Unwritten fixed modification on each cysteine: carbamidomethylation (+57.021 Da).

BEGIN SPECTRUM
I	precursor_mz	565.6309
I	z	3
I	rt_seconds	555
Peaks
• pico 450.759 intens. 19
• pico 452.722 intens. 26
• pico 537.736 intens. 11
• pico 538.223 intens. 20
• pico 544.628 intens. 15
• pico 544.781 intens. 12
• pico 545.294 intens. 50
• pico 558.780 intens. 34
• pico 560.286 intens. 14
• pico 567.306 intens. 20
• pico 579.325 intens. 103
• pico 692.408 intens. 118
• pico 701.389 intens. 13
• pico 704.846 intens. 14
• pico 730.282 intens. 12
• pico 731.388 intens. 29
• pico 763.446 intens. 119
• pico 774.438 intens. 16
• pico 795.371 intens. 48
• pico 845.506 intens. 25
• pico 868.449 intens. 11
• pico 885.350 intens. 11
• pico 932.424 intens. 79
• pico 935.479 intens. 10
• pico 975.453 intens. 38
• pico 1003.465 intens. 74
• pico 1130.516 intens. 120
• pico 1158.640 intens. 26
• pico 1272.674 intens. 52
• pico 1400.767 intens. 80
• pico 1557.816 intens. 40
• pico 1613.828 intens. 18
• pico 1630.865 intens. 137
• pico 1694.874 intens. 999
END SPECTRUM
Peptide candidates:
1. M(+15.99)FKDVTGHAIGAYIR, secure, 99%
Elemental formula: C76H119N21O21S | Share of listed intensity explained: 71% | Bonds covered: 6 of 14 | Protein: Right origin-binding protein (rob, P0ACI1) | Protein's organism: Escherichia coli | Neutral mass: 1693.871 Da
Peak annotations:
450.759 → y8^2+
558.780 → b10^2+
579.325 → y5
692.408 → y6
763.446 → y7
795.371 → b7
932.424 → b8
1003.465 → b9
1272.674 → y12
1400.767 → y13
1694.874 → prec

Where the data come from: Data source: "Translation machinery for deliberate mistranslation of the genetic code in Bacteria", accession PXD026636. Species of origin: Escherichia coli. Proteins were digested with trypsin. Tandem mass spectra were obtained on timsTOF Pro.